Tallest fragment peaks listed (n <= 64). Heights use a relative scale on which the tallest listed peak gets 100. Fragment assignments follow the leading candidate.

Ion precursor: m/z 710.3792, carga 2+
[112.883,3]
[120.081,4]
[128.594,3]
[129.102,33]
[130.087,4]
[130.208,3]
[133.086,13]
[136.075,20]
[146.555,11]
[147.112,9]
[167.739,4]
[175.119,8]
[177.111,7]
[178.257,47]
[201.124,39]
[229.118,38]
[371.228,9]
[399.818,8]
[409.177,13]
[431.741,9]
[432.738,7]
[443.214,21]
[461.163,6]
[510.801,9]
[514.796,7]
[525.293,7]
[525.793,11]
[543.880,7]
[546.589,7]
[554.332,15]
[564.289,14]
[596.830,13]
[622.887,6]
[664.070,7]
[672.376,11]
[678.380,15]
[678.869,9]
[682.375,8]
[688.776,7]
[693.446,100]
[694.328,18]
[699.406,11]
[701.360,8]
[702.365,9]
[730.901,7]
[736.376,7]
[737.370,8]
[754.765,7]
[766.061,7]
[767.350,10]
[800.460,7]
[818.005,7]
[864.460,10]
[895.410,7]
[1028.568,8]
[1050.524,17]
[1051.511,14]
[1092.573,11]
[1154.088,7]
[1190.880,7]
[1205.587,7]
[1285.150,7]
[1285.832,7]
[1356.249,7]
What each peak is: 147.11: y(1) +K; 864.46: y(8); 432.74: y(8)^2+; 1092.57: y(10) +DI; 229.12: b(2) +DI; 443.21: b(4) +VD; 129.10: y(1)-H2O; 130.09: y(1)-NH3; 800.46: y(8)-CH4SO; 1028.57: y(10)-CH4SO; 564.29: b(11)-H2O^2+; 201.12: a(2); 678.38: parent-CH4SO^2+
Candidate: DIVDIKGM[Oxidation]GTVQK (prob. 0.99)
PTMs: oxidation on M8
Chemical formula: C60H106N16O21S
Intensity explained: 28%
Backbone bonds with an ion: 5 of 12
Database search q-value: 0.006
Measured neutral mass: 1418.744 Da

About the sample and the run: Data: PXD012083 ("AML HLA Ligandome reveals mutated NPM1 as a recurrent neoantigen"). Biological source: Homo sapiens. Sample details: clinical group: acute myeloid leukemia; extract: HLA-bound peptides (immunoprecipitation). No protease step here; the peptides were measured undigested. Ions fragmented via HCD.